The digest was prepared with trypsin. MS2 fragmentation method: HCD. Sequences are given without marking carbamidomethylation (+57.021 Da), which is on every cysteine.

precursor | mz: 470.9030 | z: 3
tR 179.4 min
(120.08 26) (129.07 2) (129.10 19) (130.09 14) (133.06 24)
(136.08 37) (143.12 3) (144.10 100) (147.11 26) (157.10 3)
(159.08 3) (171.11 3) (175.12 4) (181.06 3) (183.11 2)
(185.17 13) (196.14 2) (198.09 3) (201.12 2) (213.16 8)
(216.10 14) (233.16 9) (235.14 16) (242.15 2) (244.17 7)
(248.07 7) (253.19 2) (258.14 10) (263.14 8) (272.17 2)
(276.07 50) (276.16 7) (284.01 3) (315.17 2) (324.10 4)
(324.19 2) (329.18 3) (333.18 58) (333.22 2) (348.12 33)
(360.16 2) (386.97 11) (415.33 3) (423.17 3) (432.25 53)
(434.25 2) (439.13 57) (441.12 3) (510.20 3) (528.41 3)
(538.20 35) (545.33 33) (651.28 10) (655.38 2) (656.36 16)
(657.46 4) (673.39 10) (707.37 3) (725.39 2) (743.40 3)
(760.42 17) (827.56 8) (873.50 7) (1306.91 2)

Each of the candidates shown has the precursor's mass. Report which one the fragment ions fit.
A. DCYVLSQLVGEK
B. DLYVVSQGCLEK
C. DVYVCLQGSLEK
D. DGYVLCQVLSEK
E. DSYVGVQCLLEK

A - DCYVLSQLVGEK. Matched fragment ions of the b and y series: 12 for A, 2 for B, 2 for C, 2 for D and 2 for E.

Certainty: very strong, 99%
Annotated peaks:
y3: 333.18
b3: 439.13
y4: 432.25
b2: 276.07
imm Y: 136.08
b4: 538.20
y5: 545.33
y1: 147.11
y1-H2O: 129.10
y7: 760.42
internal YV-CO: 235.14
y6-NH3: 656.36
y1-NH3: 130.09
internal SQ: 216.10
internal VL-CO: 185.17
y6: 673.39
b5: 651.28
y2-H2O: 258.14
internal YV: 263.14
internal VL: 213.16
y8: 873.50
a2: 248.07
y2: 276.16
internal CY: 324.10
internal VG: 157.10
internal LSQ: 329.18
a4: 510.20
internal CYV: 423.17
internal SQ-H2O: 198.09
internal LS: 201.12
y6-H2O: 655.38
internal LS-H2O: 183.11
y3-H2O: 315.17
internal QL: 242.15